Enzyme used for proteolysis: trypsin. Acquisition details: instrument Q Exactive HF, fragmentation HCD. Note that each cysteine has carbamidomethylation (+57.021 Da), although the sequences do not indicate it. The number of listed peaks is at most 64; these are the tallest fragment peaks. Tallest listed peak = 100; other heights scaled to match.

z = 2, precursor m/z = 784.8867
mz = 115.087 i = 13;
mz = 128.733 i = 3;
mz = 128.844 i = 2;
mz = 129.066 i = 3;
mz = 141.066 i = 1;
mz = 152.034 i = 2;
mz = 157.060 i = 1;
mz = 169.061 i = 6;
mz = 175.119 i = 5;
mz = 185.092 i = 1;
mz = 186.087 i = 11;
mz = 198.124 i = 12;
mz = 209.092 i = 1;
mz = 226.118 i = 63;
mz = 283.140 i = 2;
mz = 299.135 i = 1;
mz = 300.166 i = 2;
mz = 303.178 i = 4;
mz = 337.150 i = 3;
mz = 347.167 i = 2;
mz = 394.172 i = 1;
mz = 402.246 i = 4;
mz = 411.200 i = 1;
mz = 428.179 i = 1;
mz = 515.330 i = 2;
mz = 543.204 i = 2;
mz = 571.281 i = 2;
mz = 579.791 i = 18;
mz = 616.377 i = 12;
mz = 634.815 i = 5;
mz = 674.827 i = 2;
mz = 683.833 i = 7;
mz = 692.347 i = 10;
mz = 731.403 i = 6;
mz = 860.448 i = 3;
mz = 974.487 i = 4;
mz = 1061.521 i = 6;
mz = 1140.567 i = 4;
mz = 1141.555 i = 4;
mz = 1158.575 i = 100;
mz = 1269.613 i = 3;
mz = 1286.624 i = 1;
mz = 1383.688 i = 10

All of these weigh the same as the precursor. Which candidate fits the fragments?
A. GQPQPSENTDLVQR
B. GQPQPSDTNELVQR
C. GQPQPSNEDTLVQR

GQPQPSNEDTLVQR, choice C.

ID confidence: secure
Labelled peaks:
1158.575	y(10)
226.118	int QP
579.791	y(10)^2
198.124	int QP-28
616.377	y(5)
186.087	b(2)
692.347	y(12)^2
1383.688	y(12)
683.833	y(12)-17^2
1061.521	y(9)
169.061	b(2)-17
731.403	y(6)
175.119	y(1)
634.815	y(11)-18^2
303.178	y(2)
1141.555	y(10)-17
974.487	y(8)
1140.567	y(10)-18
402.246	y(3)
860.448	y(7)
1269.613	y(11)-17
283.140	b(3)
515.330	y(4)
543.204	int PSNED
571.281	y(10)-17^2
394.172	b(4)-17
411.200	b(4)
1286.624	y(11)
299.135	int PSN
428.179	int PSNE
185.092	int PS